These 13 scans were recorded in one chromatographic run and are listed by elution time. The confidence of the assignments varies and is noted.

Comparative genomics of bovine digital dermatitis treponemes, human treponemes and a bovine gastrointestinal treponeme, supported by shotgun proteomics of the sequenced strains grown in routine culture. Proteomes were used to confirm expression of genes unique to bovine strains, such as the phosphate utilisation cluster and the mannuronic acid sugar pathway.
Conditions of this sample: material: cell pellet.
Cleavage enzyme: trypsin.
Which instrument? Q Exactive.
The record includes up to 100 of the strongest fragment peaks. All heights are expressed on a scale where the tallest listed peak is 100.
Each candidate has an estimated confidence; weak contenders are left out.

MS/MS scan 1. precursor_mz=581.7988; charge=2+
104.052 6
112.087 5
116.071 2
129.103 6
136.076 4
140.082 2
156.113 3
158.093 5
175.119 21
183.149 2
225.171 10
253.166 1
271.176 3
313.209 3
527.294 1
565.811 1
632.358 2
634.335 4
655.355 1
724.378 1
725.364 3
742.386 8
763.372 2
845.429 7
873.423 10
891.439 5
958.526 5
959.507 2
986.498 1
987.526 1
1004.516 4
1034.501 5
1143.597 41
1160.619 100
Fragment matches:
m/z 175.119: y1
m/z 632.358: y6
m/z 1034.501: y10
m/z 158.093: y1-NH3
m/z 873.423: y8-NH3
m/z 104.052: immonium M
m/z 112.087: immonium R-NH3
Candidate: KGSEEMLVGGR (0.90)
Precursor error: +1.6 ppm
Explained intensity: 19%
Residues whose order the peaks leave open: G2-E5, M6-G10
Likely co-fragmented peptide: RIQEGASMIR, charge 2, m/z 580.82; its peaks: b4 527.294, y6 634.335, b6 655.355, b7 742.386, y7 763.372, y8 891.439, y9 1004.516

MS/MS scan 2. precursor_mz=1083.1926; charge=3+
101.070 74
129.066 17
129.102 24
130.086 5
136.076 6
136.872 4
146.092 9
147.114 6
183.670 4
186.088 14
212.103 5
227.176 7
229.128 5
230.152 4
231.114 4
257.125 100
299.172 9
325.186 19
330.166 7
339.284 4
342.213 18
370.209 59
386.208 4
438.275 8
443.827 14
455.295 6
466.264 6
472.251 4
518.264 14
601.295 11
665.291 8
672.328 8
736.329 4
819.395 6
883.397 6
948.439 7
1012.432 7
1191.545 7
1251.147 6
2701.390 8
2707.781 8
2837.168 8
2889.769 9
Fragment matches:
m/z 147.114: y1
m/z 665.291: y5
m/z 736.329: y6
m/z 883.397: y7
m/z 1012.432: y8
m/z 129.066: b2
m/z 257.125: b3
m/z 370.209: b4
m/z 129.102: y1-H2O
m/z 130.086: y1-NH3
m/z 386.208: y3-H2O
m/z 601.295: y5-CH4SO
m/z 672.328: y6-CH4SO
m/z 819.395: y7-CH4SO
m/z 948.439: y8-CH4SO
m/z 466.264: b5-NH3
m/z 101.070: a2
m/z 229.128: a3
m/z 342.213: a4
m/z 186.088: int GQ
m/z 227.176: int LI
m/z 230.152: int TK
m/z 299.172: int GQL
m/z 330.166: int TLD
m/z 136.076: immonium Y
Candidate: AGQLIFTLDSTKEQYNLANQEFAM(ox)NQEK (0.90)
Precursor error: +1.7 ppm
Explained intensity: 75%
Residues whose order the peaks leave open: A1-G2, I5-Q20, M24-E27

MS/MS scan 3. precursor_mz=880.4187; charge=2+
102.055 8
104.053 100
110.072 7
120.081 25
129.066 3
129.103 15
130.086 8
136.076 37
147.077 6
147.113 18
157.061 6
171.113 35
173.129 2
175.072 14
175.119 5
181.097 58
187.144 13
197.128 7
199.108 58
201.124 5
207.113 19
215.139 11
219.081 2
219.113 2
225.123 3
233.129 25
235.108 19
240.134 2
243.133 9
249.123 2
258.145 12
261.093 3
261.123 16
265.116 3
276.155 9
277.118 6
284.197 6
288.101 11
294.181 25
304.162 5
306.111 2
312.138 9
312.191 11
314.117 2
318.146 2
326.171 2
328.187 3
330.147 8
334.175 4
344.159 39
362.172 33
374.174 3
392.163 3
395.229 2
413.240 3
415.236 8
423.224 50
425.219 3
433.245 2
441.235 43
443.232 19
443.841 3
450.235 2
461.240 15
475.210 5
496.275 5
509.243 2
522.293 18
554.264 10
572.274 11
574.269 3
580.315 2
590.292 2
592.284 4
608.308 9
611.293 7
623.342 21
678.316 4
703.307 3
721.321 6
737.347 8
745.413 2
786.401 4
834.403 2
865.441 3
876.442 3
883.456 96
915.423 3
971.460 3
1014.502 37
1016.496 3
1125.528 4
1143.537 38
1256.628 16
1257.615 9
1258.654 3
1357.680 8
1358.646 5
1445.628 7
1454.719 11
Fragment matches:
m/z 147.113: y1
m/z 276.155: y2
m/z 423.224: y3
m/z 522.293: y4
m/z 623.342: y5
m/z 786.401: y6
m/z 883.456: y7
m/z 1014.502: y8
m/z 1143.537: y9
m/z 572.274: y9 2+
m/z 1256.628: y10
m/z 1357.680: y11
m/z 1454.719: y12
m/z 175.072: b2
m/z 306.111: b3
m/z 129.103: y1-H2O
m/z 130.086: y1-NH3
m/z 258.145: y2-H2O
m/z 865.441: y7-H2O
m/z 1125.528: y9-H2O
m/z 157.061: b2-H2O
m/z 288.101: b3-H2O
m/z 147.077: a2
m/z 171.113: int PT-CO
m/z 173.129: int TV-CO
m/z 181.097: int PT-H2O
m/z 187.144: int TI-CO
m/z 197.128: int TI-H2O
m/z 199.108: int PT
m/z 201.124: int TV
m/z 215.139: int TI
m/z 219.081: int SM
m/z 225.123: int IE-H2O
m/z 233.129: int PY-CO
m/z 243.133: int IE
m/z 249.123: int FE-CO
m/z 261.093: int EM
m/z 261.123: int PY
m/z 265.116: int YT
m/z 277.118: int FE
m/z 294.181: int PTI-H2O
m/z 312.138: int MPT-H2O
m/z 312.191: int PTI
m/z 330.147: int MPT
m/z 344.159: int PYT-H2O
m/z 362.172: int PYT
m/z 374.174: int IEM
m/z 392.163: int MPY
m/z 441.235: int PTIE
m/z 443.232: int MPTI
m/z 461.240: int PYTV
m/z 608.308: int PYTVF
m/z 737.347: int PYTVFE
m/z 102.055: immonium E
m/z 104.053: immonium M
m/z 120.081: immonium F
m/z 136.076: immonium Y
Candidate: SSMPTIEMPYTVFEK (0.99)
Precursor error: +1.1 ppm
Explained intensity: 84%
Residues whose order the peaks leave open: none

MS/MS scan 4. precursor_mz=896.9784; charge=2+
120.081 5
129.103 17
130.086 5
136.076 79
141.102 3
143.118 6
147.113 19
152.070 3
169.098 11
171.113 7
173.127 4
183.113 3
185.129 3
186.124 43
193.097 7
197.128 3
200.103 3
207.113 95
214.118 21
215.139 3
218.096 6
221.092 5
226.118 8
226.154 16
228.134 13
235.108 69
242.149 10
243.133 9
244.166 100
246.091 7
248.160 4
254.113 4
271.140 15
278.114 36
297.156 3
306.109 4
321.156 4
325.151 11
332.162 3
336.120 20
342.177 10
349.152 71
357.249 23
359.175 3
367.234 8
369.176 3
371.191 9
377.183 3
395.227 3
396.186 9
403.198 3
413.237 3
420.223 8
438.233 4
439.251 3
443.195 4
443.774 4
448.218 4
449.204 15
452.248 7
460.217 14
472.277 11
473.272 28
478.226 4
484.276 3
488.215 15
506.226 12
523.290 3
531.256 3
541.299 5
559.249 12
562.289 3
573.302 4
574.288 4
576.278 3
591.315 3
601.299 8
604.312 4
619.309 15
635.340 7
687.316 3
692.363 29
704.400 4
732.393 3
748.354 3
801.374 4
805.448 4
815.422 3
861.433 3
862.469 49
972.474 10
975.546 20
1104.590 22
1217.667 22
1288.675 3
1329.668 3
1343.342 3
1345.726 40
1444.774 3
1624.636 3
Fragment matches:
m/z 147.113: y1
m/z 244.166: y2
m/z 357.249: y3
m/z 472.277: y4
m/z 635.340: y5
m/z 692.363: y6
m/z 805.448: y7
m/z 862.469: y8
m/z 975.546: y9
m/z 1104.590: y10
m/z 1217.667: y11
m/z 1345.726: y13
m/z 235.108: b2
m/z 349.152: b3
m/z 448.218: b4
m/z 576.278: b6
m/z 129.103: y1-H2O
m/z 130.086: y1-NH3
m/z 226.154: y2-H2O
m/z 488.215: b5-NH3
m/z 559.249: b6-NH3
m/z 801.374: b8-NH3
m/z 207.113: a2
m/z 321.156: a3
m/z 420.223: a4
m/z 143.118: int LG-CO
m/z 171.113: int LG
m/z 185.129: int AL
m/z 186.124: int NV-CO
m/z 193.097: int GY-CO
m/z 214.118: int NV
m/z 215.139: int LE-CO
m/z 221.092: int GY
m/z 228.134: int VGA
m/z 242.149: int GAL
m/z 243.133: int LE
m/z 271.140: int NVG
m/z 278.114: int YN
m/z 336.120: int GYD
m/z 342.177: int NVGA
m/z 371.191: int GALE
m/z 377.183: int YNV
m/z 413.237: int LELG
m/z 449.204: int LGYD
m/z 136.076: immonium Y
Candidate: AYNVGALELGLGYDLPK (0.99)
Precursor error: +0.9 ppm
Explained intensity: 77%
Residues whose order the peaks leave open: A1-Y2, G5-A6

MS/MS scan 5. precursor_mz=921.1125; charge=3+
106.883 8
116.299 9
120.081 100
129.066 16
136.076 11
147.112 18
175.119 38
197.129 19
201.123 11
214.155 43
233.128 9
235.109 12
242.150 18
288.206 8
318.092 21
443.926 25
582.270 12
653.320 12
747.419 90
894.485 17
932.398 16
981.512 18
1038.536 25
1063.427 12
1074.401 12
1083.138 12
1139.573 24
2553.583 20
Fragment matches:
m/z 175.119: y1
m/z 288.206: y2
m/z 747.419: y7
m/z 894.485: y8
m/z 981.512: y9
m/z 1038.536: y10
m/z 1139.573: y11
m/z 242.150: b2
m/z 932.398: b8
m/z 582.270: b5-NH3
m/z 653.320: b6-NH3
m/z 214.155: a2
m/z 129.066: int GA
m/z 235.109: int SF
m/z 120.081: immonium F
m/z 136.076: immonium Y
Candidate: QILEDAM(ox)DFALGGTGSTGSFPYGAALR (0.90)
Precursor error: +3.3 ppm
Explained intensity: 72%
Residues whose order the peaks leave open: Q1-I2, L3-D8, F9-S16, P21-A25

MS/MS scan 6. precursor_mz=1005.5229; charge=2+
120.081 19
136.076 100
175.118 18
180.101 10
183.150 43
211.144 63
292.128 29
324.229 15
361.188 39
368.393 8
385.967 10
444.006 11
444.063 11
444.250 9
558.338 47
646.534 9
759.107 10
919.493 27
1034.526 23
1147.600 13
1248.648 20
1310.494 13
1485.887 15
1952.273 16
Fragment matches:
m/z 175.118: y1
m/z 558.338: y5
m/z 919.493: y8
m/z 1034.526: y9
m/z 1147.600: y10
m/z 1248.648: y11
m/z 292.128: b2
m/z 361.188: a3
m/z 183.150: int PL-CO
m/z 211.144: int PL
m/z 324.229: int PLL
m/z 120.081: immonium F
m/z 136.076: immonium Y
Candidate: YQPLLM(ox)TLDFVDVNGIR (0.90)
Precursor error: +1.0 ppm
Explained intensity: 79%
Residues whose order the peaks leave open: Y1-Q2, P3-M6, F10-D12, V13-I16

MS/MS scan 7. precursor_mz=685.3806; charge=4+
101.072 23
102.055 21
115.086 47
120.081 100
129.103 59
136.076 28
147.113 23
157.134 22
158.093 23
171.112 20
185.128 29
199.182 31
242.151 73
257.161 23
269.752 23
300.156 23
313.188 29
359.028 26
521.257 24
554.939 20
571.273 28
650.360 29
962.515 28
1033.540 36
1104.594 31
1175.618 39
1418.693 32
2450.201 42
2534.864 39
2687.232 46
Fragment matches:
m/z 147.113: y1
m/z 521.257: y5
m/z 962.515: y9
m/z 1104.594: y11
m/z 1175.618: y12
m/z 571.273: b6
m/z 129.103: y1-H2O
m/z 115.086: a2
m/z 242.151: int GLA
m/z 300.156: int EGI
m/z 313.188: int IQA
m/z 101.072: immonium Q
m/z 102.055: immonium E
Candidate: AAIEEGIVAGGGLALIQAAAALEKADTSK (0.90)
Precursor error: +2.6 ppm
Explained intensity: 44%
Residues whose order the peaks leave open: A1-G6, I7-Q17, A21-K24, A25-S28

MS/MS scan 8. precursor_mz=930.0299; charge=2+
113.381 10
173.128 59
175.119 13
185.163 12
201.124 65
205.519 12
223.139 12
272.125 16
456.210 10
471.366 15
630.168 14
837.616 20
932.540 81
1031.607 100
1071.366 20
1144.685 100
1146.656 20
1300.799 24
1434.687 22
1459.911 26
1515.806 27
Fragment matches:
m/z 175.119: y1
m/z 932.540: y8
m/z 1031.607: y9
m/z 1144.685: y10
m/z 201.124: b2
m/z 173.128: a2
m/z 272.125: int VGD
Candidate: SLVGDSGVLVTEIITISR (0.90)
Precursor error: +2.2 ppm
Explained intensity: 64%
Residues whose order the peaks leave open: S1-L2, V3-V8, T11-S17

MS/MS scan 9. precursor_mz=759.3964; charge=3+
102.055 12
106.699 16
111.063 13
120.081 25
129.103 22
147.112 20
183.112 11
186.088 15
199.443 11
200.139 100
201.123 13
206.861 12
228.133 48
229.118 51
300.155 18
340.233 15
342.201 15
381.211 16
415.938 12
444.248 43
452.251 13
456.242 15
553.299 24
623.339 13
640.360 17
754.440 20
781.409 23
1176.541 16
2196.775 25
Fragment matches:
m/z 147.112: y1
m/z 381.211: y3
m/z 452.251: y4
m/z 553.299: y5
m/z 781.409: y7
m/z 228.133: b2
m/z 456.242: b4
m/z 640.360: b6
m/z 129.103: y1-H2O
m/z 623.339: b6-NH3
m/z 200.139: a2
m/z 186.088: int AN
m/z 201.123: int LD-CO
m/z 229.118: int LD
m/z 300.155: int DIA
m/z 342.201: int LLD
m/z 102.055: immonium E
m/z 120.081: immonium F
Candidate: NLLDIAIVEAANEELDTASFK (0.90)
Precursor error: +4.0 ppm
Explained intensity: 70%
Residues whose order the peaks leave open: N1-L2, L3-D4, I5-A6, I7-E14, L15-D16, S19-F20

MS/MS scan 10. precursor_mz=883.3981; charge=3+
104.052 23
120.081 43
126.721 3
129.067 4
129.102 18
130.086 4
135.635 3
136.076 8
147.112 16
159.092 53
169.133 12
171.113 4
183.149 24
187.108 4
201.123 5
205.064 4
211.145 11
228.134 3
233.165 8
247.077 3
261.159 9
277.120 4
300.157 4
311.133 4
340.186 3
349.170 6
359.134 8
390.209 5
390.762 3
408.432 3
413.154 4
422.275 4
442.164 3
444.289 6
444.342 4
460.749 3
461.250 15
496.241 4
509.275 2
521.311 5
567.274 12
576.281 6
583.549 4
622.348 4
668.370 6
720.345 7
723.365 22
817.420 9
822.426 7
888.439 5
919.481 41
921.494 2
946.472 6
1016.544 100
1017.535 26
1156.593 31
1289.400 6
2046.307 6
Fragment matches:
m/z 147.112: y1
m/z 349.170: y3
m/z 496.241: y4
m/z 567.274: y5
m/z 723.365: y7
m/z 822.426: y8
m/z 919.481: y9
m/z 1016.544: y10
m/z 359.134: b3
m/z 129.102: y1-H2O
m/z 130.086: y1-NH3
m/z 129.067: int AG
m/z 171.113: int VA
m/z 228.134: int GVA
m/z 277.120: int EF
m/z 104.052: immonium M
m/z 120.081: immonium F
m/z 159.092: immonium W
Candidate: DGWAGMFDEFDM(ox)LTPPVGVAFSDK (0.50); else DGWAGM(ox)FDEFDMLTPPVGVAFSDK (0.35)
Likely co-fragmented peptide: LFEAQMMDLSVNIPLEGALDAGWK, charge 3, m/z 883.44; its peaks: b2 261.159, y3 390.209, y4 461.250, y8 817.420, y11 1156.593

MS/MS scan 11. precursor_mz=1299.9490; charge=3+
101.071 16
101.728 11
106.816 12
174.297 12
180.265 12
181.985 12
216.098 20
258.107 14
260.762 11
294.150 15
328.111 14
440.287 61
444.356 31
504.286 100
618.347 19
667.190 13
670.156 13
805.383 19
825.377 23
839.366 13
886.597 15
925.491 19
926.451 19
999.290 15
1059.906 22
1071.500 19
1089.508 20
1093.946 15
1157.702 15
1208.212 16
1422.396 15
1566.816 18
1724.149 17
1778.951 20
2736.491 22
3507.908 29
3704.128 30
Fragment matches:
m/z 294.150: y2
m/z 504.286: y4
m/z 805.383: y7
m/z 926.451: b9
m/z 1089.508: b10
m/z 440.287: y4-CH4SO
m/z 1071.500: b10-H2O
m/z 101.071: immonium Q
Candidate: DGGMITHITYPDDFMSQQETTISQIVALADDPLM(ox)K (0.60)

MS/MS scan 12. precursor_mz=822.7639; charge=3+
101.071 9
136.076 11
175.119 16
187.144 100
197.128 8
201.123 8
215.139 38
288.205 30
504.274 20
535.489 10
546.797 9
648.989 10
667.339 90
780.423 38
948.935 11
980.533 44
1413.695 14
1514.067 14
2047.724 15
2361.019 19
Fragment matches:
m/z 175.119: y1
m/z 288.205: y2
m/z 504.274: y4
m/z 667.339: y5
m/z 780.423: y6
m/z 980.533: y8
m/z 215.139: b2
m/z 197.128: b2-H2O
m/z 187.144: a2
m/z 201.123: int LS
m/z 101.071: immonium Q
m/z 136.076: immonium Y
Candidate: TILSNVNQLASDTESLIYSELR (0.90)
Precursor error: +2.0 ppm
Explained intensity: 80%
Residues whose order the peaks leave open: T1-I2, L3-E14, S15-L16, S19-E20

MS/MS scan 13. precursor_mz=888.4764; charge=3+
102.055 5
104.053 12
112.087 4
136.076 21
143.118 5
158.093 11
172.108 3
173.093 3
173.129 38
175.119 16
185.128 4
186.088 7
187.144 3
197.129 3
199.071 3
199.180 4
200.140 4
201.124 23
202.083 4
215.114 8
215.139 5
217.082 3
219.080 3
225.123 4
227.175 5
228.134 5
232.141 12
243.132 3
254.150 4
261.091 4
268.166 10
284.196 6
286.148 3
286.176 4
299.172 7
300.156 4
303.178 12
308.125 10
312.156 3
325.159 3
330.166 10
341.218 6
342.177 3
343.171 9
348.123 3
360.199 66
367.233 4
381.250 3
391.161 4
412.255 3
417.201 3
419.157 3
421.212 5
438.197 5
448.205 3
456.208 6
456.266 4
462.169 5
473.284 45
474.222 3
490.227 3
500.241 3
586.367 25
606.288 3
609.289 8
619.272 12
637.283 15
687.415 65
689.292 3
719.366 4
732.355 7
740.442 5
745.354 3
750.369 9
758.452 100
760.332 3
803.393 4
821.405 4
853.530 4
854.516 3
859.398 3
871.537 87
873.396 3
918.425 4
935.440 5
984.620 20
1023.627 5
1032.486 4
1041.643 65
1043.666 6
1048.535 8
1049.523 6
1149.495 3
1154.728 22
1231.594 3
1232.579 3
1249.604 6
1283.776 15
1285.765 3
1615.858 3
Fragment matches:
m/z 175.119: y1
m/z 232.141: y2
m/z 303.178: y3
m/z 360.199: y4
m/z 473.284: y5
m/z 586.367: y6
m/z 687.415: y7
m/z 758.452: y8
m/z 871.537: y9
m/z 984.620: y10
m/z 1041.643: y11
m/z 1154.728: y12
m/z 1283.776: y13
m/z 201.124: b2
m/z 330.166: b3
m/z 417.201: b4
m/z 474.222: b5
m/z 637.283: b6
m/z 750.369: b7
m/z 821.405: b8
m/z 935.440: b9
m/z 1048.535: b10
m/z 1249.604: b12
m/z 158.093: y1-NH3
m/z 215.114: y2-NH3
m/z 286.148: y3-NH3
m/z 343.171: y4-NH3
m/z 740.442: y8-H2O
m/z 853.530: y9-H2O
m/z 854.516: y9-NH3
m/z 1023.627: y11-H2O
m/z 312.156: b3-H2O
m/z 456.208: b5-H2O
m/z 619.272: b6-H2O
m/z 732.355: b7-H2O
m/z 803.393: b8-H2O
m/z 918.425: b9-NH3
m/z 1231.594: b12-H2O
m/z 1232.579: b12-NH3
m/z 173.129: a2
m/z 609.289: a6
m/z 173.093: int AT
m/z 185.128: int IA
m/z 186.088: int AN
m/z 187.144: int TL-CO
m/z 197.129: int TL-H2O
m/z 199.071: int ES-H2O
m/z 199.180: int IL-CO
m/z 200.140: int NI-CO
m/z 202.083: int NS
m/z 215.139: int TL
m/z 217.082: int ES
m/z 219.080: int SM
m/z 225.123: int LE-H2O
m/z 227.175: int IL
m/z 228.134: int NI
m/z 243.132: int LE
m/z 261.091: int ME
m/z 268.166: int LAT-H2O
m/z 284.196: int LGI
m/z 286.176: int LAT
m/z 299.172: int IAN
m/z 300.156: int ELG
m/z 308.125: int SGY
m/z 342.177: int NIN
m/z 348.123: int SME
m/z 412.255: int IANI
m/z 462.169: int NSME
m/z 102.055: immonium E
m/z 104.053: immonium M
m/z 112.087: immonium R-NH3
m/z 136.076: immonium Y
Candidate: SLESGYIANINSMELGILATLLGAGR (0.99)
Precursor error: +2.8 ppm
Explained intensity: 90%
Residues whose order the peaks leave open: S1-L2, N11-S12